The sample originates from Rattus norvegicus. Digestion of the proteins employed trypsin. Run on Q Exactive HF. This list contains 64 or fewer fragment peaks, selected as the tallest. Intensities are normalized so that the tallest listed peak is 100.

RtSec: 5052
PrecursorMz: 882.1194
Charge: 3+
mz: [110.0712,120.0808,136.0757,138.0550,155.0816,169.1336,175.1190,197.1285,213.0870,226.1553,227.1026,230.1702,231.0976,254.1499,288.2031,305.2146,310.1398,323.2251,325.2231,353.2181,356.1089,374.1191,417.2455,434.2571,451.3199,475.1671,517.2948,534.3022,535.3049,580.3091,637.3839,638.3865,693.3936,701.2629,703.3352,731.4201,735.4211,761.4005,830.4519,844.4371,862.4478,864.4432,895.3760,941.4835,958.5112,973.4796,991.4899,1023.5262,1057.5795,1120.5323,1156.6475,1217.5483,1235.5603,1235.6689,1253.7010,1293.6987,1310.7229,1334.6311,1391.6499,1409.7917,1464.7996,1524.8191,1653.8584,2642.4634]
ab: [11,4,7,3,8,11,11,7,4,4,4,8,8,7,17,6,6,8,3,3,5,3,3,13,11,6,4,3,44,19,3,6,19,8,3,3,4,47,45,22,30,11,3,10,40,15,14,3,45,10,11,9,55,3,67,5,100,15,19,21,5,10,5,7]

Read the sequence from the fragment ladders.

Taking the precursor at m/z 882.1194 with its charge of 3+, we get a neutral mass of 2643.336 Da.

Stepping through the y ions from the C-terminus, beginning from water plus a proton (19.018):
y1 175.1190: +156.1012 = R
y2 288.2031: +113.0841 = L/I
y3 417.2455: +129.0424 = E
y4 580.3091: +163.0636 = Y
y5 693.3936: +113.0845 = L/I
y6 830.4519: +137.0583 = H
y7 958.5112: +128.0593 = Q
y8 1057.5795: +99.0683 = V
y9 1156.6475: +99.0680 = V
y10 1253.7010: +97.0535 = P
y11 1310.7229: +57.0219 = G
y12 1409.7917: +99.0688 = V
y13 1524.8191: +115.0274 = D
y14 1653.8584: +129.0393 = E
Mass difference, last y ion to MH+: 990.49 = a stretch of undetermined residues

b series read N-terminus first; origin at a proton (1.007):
b1 434.2571: +433.2498 = E with the terminal +304.21
b2 535.3049: +101.0478 = T
b4 761.4005: +226.0956 = perhaps E + P (order unknown)
b5 862.4478: +101.0473 = T
b6 991.4899: +129.0421 = E
b7 1120.5323: +129.0424 = E
b8 1235.5603: +115.0280 = D
b9 1334.6311: +99.0708 = V
b10 1391.6499: +57.0188 = G

Combined: [TMTpro]-ET[226.0956]TEEDVGPVVQHLYELR. These steps give only the mass of each gap. Each L may be isoleucine.

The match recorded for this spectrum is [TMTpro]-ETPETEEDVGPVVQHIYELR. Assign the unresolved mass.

PE weighs 226.095, for the gap of 226.0956.
Calculated mass 2643.335 Da; observed 2643.336 Da.

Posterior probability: 99%
Fragment assignments: 1310.7229 is y11, 1253.7010 is y10, 1235.5603 is b8, 761.4005 is b4, 830.4519 is y6, 1057.5795 is y8, 535.3049 is b2, 958.5112 is y7, 862.4478 is b5, 844.4371 is b5-H2O, 1409.7917 is y12, 1391.6499 is b10, 693.3936 is y5, 580.3091 is y4, 288.2031 is y2, 1334.6311 is b9, 973.4796 is b6-H2O, 991.4899 is b6, 434.2571 is b1, 110.0712 is imm(H), 175.1190 is y1, 1156.6475 is y9, 169.1336 is internal-PV-CO, 1524.8191 is y13, 941.4835 is y7-NH3, 1120.5323 is b7, 1217.5483 is b8-H2O, 701.2629 is internal-PETEED, 155.0816 is internal-GP, 231.0976 is internal-ET, 254.1499 is internal-VGP, 136.0757 is imm(Y), 197.1285 is internal-PV, 305.2146 is cleaved tag, 475.1671 is internal-TEED, 1293.6987 is y11-NH3, 1653.8584 is y14, 356.1089 is internal-EED-H2O, 517.2948 is b2-H2O, 213.0870 is internal-ET-H2O, 227.1026 is internal-PE, 417.2455 is y3, 374.1191 is internal-EED, 353.2181 is internal-VGPV